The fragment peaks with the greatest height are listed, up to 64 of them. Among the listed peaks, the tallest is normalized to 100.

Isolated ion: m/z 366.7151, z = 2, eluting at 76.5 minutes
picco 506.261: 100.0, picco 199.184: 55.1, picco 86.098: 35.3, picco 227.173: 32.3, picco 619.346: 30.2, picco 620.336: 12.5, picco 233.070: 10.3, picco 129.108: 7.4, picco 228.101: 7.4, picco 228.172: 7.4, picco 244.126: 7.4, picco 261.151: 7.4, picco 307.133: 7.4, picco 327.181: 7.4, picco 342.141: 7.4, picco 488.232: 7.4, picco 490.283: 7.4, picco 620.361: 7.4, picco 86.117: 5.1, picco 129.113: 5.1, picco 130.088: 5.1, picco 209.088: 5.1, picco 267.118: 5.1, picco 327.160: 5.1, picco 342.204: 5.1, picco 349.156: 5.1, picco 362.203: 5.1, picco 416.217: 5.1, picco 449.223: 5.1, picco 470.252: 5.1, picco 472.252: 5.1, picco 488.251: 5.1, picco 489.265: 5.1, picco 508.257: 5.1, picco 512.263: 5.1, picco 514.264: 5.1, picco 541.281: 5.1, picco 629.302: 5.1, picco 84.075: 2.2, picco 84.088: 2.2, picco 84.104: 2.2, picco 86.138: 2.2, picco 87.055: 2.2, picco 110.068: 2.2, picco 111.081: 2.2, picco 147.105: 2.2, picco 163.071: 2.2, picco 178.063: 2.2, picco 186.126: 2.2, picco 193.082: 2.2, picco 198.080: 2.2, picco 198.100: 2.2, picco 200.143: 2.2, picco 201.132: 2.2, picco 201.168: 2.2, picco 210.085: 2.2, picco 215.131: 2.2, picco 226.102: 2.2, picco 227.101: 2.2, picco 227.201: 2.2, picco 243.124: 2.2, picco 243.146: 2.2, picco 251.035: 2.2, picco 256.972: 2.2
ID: LLGSTNK
How sure: high
Precursor mass error: -2.9 ppm; Bond coverage: 5 of 6; Order taken from the database: N6-K7
Ions assigned: 86.098 = imm(L/I), 87.055 = imm(N), 130.088 = y1-17, 199.184 = a2, 227.173 = b2, 243.146 = y2-18, 244.126 = y2-17, 261.151 = y2, 362.203 = y3, 449.223 = y4, 488.251 = y5-18, 506.261 = y5, 619.346 = y6

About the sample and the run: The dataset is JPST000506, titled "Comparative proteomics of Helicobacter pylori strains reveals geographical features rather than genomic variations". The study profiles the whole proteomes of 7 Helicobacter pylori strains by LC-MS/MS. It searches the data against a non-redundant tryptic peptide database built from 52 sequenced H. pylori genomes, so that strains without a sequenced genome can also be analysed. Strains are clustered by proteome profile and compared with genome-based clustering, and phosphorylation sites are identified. Sample conditions: organism: Helicobacter pylori. The protease here was trypsin.